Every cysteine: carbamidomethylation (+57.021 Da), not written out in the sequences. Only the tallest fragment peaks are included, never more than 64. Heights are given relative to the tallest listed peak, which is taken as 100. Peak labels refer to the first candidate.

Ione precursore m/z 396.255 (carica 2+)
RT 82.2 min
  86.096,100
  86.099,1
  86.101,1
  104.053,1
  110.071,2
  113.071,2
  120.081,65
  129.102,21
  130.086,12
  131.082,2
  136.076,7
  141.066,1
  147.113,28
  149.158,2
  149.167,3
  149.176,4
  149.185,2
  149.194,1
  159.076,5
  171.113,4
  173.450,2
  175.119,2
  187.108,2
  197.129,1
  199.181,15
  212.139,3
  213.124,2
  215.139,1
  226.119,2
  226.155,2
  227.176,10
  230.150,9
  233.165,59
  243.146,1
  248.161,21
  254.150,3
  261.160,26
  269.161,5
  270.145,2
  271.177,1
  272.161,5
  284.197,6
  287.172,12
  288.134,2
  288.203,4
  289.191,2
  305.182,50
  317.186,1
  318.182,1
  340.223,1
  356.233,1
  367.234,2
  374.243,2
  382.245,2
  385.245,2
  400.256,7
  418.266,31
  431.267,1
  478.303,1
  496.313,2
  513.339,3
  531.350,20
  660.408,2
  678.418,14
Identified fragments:
- 147.113: y1
- 248.161: y2
- 305.182: y3
- 418.266: y4
- 531.350: y5
- 678.418: y6
- 261.160: b2
- 374.243: b3
- 129.102: y1-H2O
- 130.086: y1-NH3
- 230.150: y2-H2O
- 287.172: y3-H2O
- 400.256: y4-H2O
- 513.339: y5-H2O
- 660.408: y6-H2O
- 243.146: b2-H2O
- 356.233: b3-H2O
- 233.165: a2
- 131.082: internal GT-CO
- 141.066: internal GT-H2O
- 159.076: internal GT
- 171.113: internal LG
- 199.181: internal LL-CO
- 227.176: internal LL
- 254.150: internal LGT-H2O
- 272.161: internal LGT
- 284.197: internal LLG
- 385.245: internal LLGT
- 431.267: internal FLLG
- 86.096: immonium L/I
- 120.081: immonium F
Interpretation: IFLLGTK - 0.99
Monoisotopic mass: 790.4953 Da
Share of listed intensity explained: 89%
Bonds covered: 6 of 6
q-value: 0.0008

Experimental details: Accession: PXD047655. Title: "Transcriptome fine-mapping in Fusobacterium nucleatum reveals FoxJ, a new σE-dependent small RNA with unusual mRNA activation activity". Species: Fusobacterium nucleatum subsp. nucleatum ATCC 23726. Recorded for this sample: strain: ATCC 23726; material: cells; genome: NZ_CP028109.1. The proteins underwent trypsin digestion. Mass spectrometer: Orbitrap Fusion. Fragmentation method: HCD.